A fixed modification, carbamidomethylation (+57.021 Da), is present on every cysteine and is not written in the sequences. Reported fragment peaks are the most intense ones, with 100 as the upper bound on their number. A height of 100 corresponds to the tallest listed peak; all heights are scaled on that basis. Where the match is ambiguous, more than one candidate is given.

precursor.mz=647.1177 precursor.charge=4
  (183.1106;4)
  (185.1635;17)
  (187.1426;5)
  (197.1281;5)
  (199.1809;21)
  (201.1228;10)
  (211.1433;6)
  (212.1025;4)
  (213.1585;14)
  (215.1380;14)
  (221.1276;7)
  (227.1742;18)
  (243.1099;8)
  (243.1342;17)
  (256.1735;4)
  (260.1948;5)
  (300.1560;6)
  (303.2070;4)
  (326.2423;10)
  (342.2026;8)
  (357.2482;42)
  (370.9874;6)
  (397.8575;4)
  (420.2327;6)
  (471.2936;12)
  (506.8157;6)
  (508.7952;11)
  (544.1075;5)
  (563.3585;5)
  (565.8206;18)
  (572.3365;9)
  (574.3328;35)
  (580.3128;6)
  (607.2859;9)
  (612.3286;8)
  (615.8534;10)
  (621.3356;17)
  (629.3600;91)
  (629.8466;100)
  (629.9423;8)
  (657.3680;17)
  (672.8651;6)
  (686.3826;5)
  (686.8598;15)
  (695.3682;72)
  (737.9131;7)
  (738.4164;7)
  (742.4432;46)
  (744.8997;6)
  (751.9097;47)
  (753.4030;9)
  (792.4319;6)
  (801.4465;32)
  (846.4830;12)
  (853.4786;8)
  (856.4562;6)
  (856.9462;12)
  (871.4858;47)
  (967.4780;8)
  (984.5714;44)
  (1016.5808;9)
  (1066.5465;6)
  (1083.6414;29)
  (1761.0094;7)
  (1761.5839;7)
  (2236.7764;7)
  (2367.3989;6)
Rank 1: VRKVTFN[Deamidated]GLNQMIVIELGTNPLK
Match probability: 95%
Lower-ranked matches: none
Formula: C116H197N31O33S | Monoisotopic mass: 2584.4411 Da | Share of listed intensity explained: 75% | Cleavages seen: 15 of 22 | Source protein: Decorin (DCN, P07585) | Protein positions: 165-187 | Species: Homo sapiens | Neutral mass: 2584.442 Da
Explained peaks:
629.8466,b11 2+
629.3600,y6
695.3682,b12 2+
871.4858,y8
751.9097,b13 2+
742.4432,y7
984.5714,y9
357.2482,y3
801.4465,b14 2+
1083.6414,y10
565.8206,b10 2+
185.1635,int. IV-CO
243.1342,int. IE
621.3356,b11-NH3 2+
686.8598,b12-NH3 2+
213.1585,int. IV
215.1380,int. IE-CO
846.4830,b7
471.2936,y4
508.7952,b9 2+
201.1228,int. VT
326.2423,int. IVI
1016.5808,b9
572.3365,y5
853.4786,y8-H2O
243.1099,int. NQ
342.2026,int. VIE
612.3286,y6-NH3
211.1433,int. PL
420.2327,b11 3+
792.4319,b14-H2O 2+
300.1560,int. ELG
260.1948,y2
183.1106,int. VT-H2O
212.1025,int. NP
256.1735,b2

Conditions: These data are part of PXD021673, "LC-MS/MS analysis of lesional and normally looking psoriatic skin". The sample originates from Homo sapiens. Conditions of this sample: material: healthy skin; clinical group: healthy volunteer. Digested with trypsin. Recorded with HCD fragmentation (instrument: Q Exactive).